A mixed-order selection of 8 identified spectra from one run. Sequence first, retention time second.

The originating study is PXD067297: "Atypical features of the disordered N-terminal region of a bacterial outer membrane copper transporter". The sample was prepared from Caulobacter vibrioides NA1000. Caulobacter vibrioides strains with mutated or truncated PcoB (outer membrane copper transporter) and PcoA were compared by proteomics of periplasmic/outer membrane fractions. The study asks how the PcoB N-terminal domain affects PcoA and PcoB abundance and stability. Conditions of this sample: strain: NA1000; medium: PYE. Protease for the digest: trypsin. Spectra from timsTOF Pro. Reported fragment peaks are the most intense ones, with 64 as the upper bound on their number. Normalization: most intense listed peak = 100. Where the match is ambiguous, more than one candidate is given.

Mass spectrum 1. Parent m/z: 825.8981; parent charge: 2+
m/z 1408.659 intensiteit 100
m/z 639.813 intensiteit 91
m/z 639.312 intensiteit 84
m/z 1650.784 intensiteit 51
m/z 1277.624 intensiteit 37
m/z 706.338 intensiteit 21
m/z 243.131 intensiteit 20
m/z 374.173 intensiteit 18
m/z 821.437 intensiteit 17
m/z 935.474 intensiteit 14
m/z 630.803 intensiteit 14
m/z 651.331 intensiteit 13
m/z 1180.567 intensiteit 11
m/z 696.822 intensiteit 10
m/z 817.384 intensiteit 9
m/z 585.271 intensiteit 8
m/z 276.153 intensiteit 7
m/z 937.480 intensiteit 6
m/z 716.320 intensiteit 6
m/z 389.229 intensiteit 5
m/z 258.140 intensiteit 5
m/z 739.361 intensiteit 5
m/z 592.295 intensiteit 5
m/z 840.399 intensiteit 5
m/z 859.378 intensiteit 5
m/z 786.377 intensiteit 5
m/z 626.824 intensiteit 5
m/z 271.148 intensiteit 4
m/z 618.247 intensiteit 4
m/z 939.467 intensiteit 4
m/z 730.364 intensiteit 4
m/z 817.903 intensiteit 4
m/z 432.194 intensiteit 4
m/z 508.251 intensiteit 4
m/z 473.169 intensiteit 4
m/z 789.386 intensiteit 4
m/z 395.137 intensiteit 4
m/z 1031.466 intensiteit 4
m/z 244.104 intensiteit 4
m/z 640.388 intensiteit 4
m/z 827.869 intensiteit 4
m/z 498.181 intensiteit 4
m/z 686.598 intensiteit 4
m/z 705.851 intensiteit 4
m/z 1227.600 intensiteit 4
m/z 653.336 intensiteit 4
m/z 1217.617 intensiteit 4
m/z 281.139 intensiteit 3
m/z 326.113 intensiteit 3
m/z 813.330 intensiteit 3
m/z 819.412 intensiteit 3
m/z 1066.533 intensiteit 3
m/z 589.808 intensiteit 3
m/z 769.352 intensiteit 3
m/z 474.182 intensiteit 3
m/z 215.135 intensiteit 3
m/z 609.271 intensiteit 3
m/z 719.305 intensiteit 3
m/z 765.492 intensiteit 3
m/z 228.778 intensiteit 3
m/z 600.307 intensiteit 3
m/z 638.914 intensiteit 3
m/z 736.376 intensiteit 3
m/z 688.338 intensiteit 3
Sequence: IEMPNMNGIDFLEK, very strong, 99%
Explained peaks:
  276.153 y(2)+
  651.331 y(5)+
  821.437 y(7)+
  935.474 y(8)+
  1066.533 y(9)+
  1180.567 y(10)+
  1277.624 y(11)+
  639.312 y(11)++
  1408.659 y(12)+
  769.352 y(13)++
  243.131 b(2)+
  374.173 b(3)+
  585.271 b(5)+
  716.320 b(6)+
  258.140 y(2)-H2O+
  630.803 y(11)-NH3++
  813.330 b(7)-NH3+
  817.384 precursor-NH3++
  1650.784 precursor+
  474.182 int. MPNM
  639.813 y(11)++ isotope
RT (min): 51.7

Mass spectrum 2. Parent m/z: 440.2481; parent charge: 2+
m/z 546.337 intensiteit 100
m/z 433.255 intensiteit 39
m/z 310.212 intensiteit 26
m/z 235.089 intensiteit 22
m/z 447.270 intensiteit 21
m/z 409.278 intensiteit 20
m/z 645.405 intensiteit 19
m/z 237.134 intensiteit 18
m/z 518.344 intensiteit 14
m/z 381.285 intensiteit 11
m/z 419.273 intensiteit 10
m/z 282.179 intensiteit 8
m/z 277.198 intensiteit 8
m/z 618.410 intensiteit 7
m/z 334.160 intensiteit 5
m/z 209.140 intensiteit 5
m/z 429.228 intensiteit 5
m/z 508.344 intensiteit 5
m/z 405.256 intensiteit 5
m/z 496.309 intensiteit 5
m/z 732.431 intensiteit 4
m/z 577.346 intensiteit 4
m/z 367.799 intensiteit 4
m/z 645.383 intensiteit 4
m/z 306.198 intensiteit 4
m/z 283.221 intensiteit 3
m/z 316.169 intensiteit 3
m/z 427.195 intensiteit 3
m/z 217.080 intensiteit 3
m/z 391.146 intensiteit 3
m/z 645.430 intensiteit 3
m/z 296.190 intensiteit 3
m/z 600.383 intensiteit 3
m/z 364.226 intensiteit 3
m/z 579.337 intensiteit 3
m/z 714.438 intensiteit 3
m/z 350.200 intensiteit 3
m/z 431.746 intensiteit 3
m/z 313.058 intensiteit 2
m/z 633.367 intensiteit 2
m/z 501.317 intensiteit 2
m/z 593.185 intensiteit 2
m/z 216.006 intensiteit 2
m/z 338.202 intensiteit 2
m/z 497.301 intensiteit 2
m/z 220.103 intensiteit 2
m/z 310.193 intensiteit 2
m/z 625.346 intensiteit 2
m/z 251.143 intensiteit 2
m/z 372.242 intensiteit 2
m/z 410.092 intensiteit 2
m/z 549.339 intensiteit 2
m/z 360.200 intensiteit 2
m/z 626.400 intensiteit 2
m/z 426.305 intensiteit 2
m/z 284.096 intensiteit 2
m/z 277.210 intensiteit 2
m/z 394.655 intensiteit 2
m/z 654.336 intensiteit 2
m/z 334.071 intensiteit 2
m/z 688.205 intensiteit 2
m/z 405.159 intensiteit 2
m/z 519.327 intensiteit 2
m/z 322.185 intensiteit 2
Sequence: HVPVLVSE, strong, 95%
Explained peaks:
  235.089 y(2)+
  334.160 y(3)+
  237.134 b(2)+
  433.255 b(4)+
  546.337 b(5)+
  645.405 b(6)+
  732.431 b(7)+
  217.080 y(2)-H2O+
  429.228 y(4)-H2O+
  209.140 a(2)+
  518.344 a(5)+
  310.212 int. PVL
  409.278 int. VPVL
  496.309 int. PVLVS
RT (min): 27.1

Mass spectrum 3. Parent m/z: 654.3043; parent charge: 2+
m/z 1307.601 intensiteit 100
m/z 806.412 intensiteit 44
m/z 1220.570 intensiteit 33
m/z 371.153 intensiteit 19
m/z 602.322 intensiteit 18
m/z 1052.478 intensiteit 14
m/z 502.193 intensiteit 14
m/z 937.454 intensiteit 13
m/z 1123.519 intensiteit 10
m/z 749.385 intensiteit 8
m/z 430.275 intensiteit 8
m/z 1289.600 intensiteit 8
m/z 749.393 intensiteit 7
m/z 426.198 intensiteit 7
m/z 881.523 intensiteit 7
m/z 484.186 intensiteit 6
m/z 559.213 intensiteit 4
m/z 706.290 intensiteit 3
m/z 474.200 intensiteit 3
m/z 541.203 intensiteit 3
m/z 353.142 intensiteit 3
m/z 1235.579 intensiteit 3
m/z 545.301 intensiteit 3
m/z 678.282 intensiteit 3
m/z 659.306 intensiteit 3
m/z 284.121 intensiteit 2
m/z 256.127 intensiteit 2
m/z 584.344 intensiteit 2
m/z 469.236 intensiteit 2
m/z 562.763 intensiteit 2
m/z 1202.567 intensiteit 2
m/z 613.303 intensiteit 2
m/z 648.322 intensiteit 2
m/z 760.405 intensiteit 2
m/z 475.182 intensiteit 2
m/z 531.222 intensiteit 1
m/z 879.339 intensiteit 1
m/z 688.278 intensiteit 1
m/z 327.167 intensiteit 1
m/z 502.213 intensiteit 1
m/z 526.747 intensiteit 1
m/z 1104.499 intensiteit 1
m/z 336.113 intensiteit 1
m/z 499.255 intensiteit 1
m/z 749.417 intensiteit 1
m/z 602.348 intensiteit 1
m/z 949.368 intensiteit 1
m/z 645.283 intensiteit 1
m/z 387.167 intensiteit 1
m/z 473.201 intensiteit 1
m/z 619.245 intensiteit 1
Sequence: SPADMGFGDAAIR, very strong, 99%
Explained peaks:
  430.275 y(4)+
  545.301 y(5)+
  602.322 y(6)+
  749.393 y(7)+
  806.412 y(8)+
  937.454 y(9)+
  469.236 y(9)++
  1052.478 y(10)+
  526.747 y(10)++
  1123.519 y(11)+
  1220.570 y(12)+
  256.127 b(3)+
  371.153 b(4)+
  502.193 b(5)+
  559.213 b(6)+
  706.290 b(7)+
  949.368 b(10)+
  1202.567 y(12)-H2O+
  353.142 b(4)-H2O+
  484.186 b(5)-H2O+
  541.203 b(6)-H2O+
  688.278 b(7)-H2O+
  474.200 a(5)+
  531.222 a(6)+
  1307.601 precursor+
  284.121 int. PAD
RT (min): 31.3

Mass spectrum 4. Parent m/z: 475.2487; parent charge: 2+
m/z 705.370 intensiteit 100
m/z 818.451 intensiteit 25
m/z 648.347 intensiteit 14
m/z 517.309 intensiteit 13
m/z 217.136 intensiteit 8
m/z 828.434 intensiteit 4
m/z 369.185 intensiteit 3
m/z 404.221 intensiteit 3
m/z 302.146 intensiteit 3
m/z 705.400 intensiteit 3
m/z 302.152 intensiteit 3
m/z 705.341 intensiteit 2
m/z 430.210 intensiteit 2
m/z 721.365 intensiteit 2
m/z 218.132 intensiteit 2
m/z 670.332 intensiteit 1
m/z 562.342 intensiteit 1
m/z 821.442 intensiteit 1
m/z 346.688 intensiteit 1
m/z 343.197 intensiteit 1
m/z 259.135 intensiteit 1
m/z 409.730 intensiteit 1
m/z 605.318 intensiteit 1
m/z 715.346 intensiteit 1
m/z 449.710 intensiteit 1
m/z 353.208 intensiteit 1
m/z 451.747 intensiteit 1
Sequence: MIGMIQTR, very strong, 99%
Explained peaks:
  404.221 y(3)+
  517.309 y(4)+
  648.347 y(5)+
  705.370 y(6)+
  818.451 y(7)+
  409.730 y(7)++
  302.152 b(3)+
  259.135 y(2)-NH3+
  217.136 a(2)+
  343.197 int. IQT
  430.210 int. GMIQ
RT (min): 27.7

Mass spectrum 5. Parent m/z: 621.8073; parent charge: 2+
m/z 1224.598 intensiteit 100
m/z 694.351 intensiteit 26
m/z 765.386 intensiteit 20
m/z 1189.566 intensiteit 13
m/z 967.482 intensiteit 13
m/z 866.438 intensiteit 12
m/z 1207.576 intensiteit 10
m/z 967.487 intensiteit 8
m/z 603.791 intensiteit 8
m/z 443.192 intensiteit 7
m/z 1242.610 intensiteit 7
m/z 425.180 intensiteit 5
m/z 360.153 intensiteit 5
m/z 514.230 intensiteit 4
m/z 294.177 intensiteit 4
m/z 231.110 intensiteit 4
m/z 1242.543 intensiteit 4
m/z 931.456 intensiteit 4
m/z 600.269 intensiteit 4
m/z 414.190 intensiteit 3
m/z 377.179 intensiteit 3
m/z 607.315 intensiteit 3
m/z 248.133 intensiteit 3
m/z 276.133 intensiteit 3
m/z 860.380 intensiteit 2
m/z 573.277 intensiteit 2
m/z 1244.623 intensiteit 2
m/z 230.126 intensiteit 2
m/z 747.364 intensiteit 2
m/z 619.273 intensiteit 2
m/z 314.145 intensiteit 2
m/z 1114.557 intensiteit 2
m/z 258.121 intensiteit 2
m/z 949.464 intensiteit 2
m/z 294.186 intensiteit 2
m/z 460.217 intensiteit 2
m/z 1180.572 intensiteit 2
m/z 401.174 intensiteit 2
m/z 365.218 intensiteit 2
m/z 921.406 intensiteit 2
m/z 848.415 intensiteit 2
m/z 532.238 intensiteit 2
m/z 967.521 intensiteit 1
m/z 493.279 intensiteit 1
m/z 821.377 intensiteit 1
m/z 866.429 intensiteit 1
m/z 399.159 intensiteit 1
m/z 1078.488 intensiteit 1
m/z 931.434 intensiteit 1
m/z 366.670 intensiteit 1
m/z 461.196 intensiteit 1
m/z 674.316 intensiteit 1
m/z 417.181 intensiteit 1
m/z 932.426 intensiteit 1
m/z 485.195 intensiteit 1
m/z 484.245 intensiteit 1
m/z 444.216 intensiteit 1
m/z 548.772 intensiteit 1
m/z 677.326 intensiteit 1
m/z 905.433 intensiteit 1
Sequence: QFTTASNQAFK, very strong, 99%
Explained peaks:
  294.177 y(2)+
  365.218 y(3)+
  493.279 y(4)+
  607.315 y(5)+
  694.351 y(6)+
  765.386 y(7)+
  866.438 y(8)+
  967.482 y(9)+
  484.245 y(9)++
  1114.557 y(10)+
  276.133 b(2)+
  377.179 b(3)+
  677.326 y(6)-NH3+
  747.364 y(7)-H2O+
  848.415 y(8)-H2O+
  949.464 y(9)-H2O+
  548.772 y(10)-H2O++
  258.121 b(2)-H2O+
  360.153 b(3)-NH3+
  460.217 b(4)-H2O+
  461.196 b(4)-NH3+
  532.238 b(5)-NH3+
  619.273 b(6)-NH3+
  860.380 b(8)-H2O+
  931.434 b(9)-H2O+
  932.426 b(9)-NH3+
  1078.488 b(10)-H2O+
  1242.610 precursor+
  314.145 int. NQA
  401.174 int. ASNQ
RT (min): 22.7

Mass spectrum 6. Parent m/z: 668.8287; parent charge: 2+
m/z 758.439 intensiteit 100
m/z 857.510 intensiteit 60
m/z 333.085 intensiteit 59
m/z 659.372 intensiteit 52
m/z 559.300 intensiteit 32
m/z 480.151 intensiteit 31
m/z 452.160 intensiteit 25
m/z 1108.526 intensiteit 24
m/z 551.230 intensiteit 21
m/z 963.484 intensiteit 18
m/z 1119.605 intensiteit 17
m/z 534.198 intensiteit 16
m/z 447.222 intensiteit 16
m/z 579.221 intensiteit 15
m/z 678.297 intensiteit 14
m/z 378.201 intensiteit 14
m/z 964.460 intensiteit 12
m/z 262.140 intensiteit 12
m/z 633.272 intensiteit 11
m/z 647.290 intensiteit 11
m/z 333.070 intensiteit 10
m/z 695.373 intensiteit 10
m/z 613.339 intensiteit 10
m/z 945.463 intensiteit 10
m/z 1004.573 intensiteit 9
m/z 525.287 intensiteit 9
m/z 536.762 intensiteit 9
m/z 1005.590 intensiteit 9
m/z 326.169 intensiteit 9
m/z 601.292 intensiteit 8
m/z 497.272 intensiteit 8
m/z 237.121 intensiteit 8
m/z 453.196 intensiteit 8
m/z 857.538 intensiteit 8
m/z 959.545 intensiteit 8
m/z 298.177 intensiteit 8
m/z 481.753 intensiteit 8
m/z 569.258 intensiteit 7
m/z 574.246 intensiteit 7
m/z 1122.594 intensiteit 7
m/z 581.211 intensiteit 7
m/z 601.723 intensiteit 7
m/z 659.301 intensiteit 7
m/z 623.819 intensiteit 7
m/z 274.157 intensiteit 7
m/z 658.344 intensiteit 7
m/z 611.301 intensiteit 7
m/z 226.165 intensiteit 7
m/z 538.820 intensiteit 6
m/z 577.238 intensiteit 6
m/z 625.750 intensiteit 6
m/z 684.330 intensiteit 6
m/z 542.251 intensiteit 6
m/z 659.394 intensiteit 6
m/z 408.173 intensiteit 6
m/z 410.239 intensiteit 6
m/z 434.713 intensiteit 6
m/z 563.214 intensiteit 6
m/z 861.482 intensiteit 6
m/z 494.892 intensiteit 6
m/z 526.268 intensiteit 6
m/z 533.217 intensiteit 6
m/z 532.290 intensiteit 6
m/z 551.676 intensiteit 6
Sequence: C[Carbamidomethyl]GDFVVVINADK, very strong, 99%
Explained peaks:
  262.140 y(2)+
  447.222 y(4)+
  659.372 y(6)+
  758.439 y(7)+
  857.510 y(8)+
  1004.573 y(9)+
  1119.605 y(10)+
  333.085 b(3)+
  480.151 b(4)+
  579.221 b(5)+
  678.297 b(6)+
  452.160 a(4)+
  551.230 a(5)+
RT (min): 35.7

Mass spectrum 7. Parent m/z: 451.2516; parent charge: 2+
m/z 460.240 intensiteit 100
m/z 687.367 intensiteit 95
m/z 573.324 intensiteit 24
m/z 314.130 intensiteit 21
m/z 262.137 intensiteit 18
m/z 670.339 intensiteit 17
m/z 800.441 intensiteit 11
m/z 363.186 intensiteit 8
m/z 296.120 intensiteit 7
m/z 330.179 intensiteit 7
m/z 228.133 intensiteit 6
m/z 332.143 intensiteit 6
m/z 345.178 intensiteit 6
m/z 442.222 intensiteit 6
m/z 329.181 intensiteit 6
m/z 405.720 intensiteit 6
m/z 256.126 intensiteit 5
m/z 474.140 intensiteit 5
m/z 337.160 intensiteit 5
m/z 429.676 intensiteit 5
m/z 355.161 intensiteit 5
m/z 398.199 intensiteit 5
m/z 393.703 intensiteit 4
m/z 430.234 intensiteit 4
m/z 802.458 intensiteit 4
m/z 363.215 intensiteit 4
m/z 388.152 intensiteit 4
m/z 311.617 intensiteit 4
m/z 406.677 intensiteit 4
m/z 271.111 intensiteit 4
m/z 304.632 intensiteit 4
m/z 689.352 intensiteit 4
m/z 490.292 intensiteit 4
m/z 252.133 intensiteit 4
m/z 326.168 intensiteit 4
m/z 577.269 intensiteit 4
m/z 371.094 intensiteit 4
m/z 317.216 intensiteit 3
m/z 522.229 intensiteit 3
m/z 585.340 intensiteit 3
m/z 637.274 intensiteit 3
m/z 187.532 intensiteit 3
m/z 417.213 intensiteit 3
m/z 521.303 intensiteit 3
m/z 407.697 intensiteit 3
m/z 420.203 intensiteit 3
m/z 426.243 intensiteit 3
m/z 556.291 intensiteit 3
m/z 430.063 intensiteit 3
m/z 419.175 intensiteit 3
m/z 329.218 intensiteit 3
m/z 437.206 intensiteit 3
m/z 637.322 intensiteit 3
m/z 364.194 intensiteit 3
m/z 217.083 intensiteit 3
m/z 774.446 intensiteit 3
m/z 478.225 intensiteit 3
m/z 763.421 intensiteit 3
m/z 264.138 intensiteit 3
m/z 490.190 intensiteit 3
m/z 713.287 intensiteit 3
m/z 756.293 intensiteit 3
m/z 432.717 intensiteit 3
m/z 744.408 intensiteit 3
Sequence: TINIPTDK, very strong, 99%
Explained peaks:
  262.137 y(2)+
  363.186 y(3)+
  460.240 y(4)+
  573.324 y(5)+
  687.367 y(6)+
  800.441 y(7)+
  329.181 b(3)+
  345.178 y(3)-H2O+
  442.222 y(4)-H2O+
  556.291 y(5)-NH3+
  670.339 y(6)-NH3+
  521.303 b(5)-H2O+
  217.083 int. TD
  228.133 int. IN
RT (min): 23.3

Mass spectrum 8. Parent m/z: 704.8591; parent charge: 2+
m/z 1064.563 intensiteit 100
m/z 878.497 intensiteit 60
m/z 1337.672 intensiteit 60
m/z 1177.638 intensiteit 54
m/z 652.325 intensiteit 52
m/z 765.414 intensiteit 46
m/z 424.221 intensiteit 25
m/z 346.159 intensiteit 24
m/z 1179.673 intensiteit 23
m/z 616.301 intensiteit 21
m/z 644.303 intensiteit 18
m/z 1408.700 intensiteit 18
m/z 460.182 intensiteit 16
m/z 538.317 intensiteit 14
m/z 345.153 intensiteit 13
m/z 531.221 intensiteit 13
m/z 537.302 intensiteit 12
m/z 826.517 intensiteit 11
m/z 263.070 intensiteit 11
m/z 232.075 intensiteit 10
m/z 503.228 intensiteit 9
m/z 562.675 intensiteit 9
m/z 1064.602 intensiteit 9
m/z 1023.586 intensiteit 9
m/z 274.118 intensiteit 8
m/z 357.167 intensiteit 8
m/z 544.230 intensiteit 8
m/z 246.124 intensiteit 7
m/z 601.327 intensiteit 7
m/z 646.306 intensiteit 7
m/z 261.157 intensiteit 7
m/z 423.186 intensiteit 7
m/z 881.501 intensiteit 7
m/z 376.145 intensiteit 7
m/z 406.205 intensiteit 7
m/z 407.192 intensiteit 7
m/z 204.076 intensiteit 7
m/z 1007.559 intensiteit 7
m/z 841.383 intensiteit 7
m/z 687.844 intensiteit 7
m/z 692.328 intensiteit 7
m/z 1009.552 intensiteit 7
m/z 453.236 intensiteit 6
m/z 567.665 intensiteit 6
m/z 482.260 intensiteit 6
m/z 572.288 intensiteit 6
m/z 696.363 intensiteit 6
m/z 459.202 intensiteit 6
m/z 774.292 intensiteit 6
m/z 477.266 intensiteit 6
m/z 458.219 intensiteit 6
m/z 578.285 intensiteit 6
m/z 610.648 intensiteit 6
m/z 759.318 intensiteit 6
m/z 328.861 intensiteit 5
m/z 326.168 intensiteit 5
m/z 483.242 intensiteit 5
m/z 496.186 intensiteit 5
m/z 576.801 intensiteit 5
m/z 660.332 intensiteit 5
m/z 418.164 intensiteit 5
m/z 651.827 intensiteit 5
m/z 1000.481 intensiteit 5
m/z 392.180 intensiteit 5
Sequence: AC[Carbamidomethyl]LGQ[Deamidated]LIDLYNK, strong, 95%
Explained peaks:
  261.157 y(2)+
  424.221 y(3)+
  537.302 y(4)+
  652.325 y(5)+
  765.414 y(6)+
  878.497 y(7)+
  1007.559 y(8)+
  1064.563 y(9)+
  1177.638 y(10)+
  1337.672 y(11)+
  232.075 b(2)+
  345.153 b(3)+
  531.221 b(5)+
  644.303 b(6)+
  406.205 y(3)-H2O+
  407.192 y(3)-NH3+
  660.332 y(11)-H2O++
  204.076 a(2)+
  503.228 a(5)+
  392.180 int. DLY
  460.182 int. C[Carbamidomethyl]LGQ[Deamidated]
RT (min): 47.3